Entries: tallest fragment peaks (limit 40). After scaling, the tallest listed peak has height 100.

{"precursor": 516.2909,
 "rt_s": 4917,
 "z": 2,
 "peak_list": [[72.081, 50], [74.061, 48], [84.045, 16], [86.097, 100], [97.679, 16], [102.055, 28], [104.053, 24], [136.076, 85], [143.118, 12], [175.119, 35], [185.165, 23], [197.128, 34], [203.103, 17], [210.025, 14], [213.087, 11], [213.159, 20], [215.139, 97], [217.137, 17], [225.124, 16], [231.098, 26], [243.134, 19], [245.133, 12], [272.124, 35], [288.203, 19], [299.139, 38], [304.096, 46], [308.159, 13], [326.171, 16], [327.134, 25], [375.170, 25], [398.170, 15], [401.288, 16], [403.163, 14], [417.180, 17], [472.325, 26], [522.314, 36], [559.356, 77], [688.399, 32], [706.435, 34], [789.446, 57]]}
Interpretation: ELTESALLR (prob. 99%)
Modified residues: none | Formula: C44H78N12O16 | Precursor error: +1.3 ppm | Bonds covered: 7 of 8 | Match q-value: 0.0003 | Protein's organism: Leishmania tarentolae | Measured neutral mass: 1030.567 Da
Explained peaks: immonium L/I (86.097), a2 (215.139), y5 (559.356), y7 (789.446), immonium T (74.061), y1 (175.119), y6 (688.399), a1 (102.055), int TE (231.098), y4 (472.325), b2 (243.134), y2 (288.203), int TE-28 (203.103), y3 (401.288), b2-18 (225.124), immonium E-18 (84.045), b3-18 (326.171), int TE-18 (213.087)

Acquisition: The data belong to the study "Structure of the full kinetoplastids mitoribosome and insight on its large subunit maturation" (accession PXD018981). Species in the dataset: Leishmania tarentolae and Trypanosoma cruzi cruzi. The proteins had been digested by trypsin. The peptide ions were fragmented by HCD; the mass spectrometer was Q Exactive.